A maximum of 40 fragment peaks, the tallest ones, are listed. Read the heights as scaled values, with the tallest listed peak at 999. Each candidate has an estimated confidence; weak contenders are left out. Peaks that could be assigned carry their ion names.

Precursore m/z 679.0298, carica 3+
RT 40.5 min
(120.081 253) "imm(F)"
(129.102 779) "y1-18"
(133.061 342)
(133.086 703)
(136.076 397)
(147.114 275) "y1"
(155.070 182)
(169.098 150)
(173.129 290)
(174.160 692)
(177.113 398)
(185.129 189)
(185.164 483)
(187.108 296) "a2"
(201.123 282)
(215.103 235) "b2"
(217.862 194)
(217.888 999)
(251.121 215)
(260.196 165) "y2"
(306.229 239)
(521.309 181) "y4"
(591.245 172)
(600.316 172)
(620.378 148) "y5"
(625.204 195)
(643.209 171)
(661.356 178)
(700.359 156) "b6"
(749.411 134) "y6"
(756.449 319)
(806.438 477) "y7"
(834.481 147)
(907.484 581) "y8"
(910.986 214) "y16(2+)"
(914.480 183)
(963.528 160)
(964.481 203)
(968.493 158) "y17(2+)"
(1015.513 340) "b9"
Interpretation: VDLESRVDTLTGEVNFLK
Certainty: firm
Precursor mass error: +2.1 ppm
Explained intensity: 36%
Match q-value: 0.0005

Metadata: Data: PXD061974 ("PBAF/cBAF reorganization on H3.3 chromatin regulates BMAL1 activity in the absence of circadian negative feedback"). Taxon: Mus musculus. The study asks which chromatin remodelers associate with histone variant H3.3 and the clock factor CLOCK-BMAL1 in mouse liver across the circadian cycle and without PER-mediated negative feedback. H3.3 nucleosome complexes were natively purified by HA-tag pull-down from liver nuclei of FLAG-HA-H3.3A mice at CT8 and CT20 and from FLAG-HA-H3.3A Per1/Per2 knockout mice at CT20. Untagged wild-type livers served as the negative control; two biological replicates per condition were each injected in triplicate. Experimental condition: material: liver nuclei (MNase-digested chromatin extract); genotype: FLAG-HA-H3.3A heterozygous; treatment: native anti-HA pull-down (bait FLAG-HA-H3.3A nucleosomes); time: CT20; setting: constant darkness after 12 h light-dark entrainment. Digestion protease: trypsin. Spectrometer: Q Exactive HF.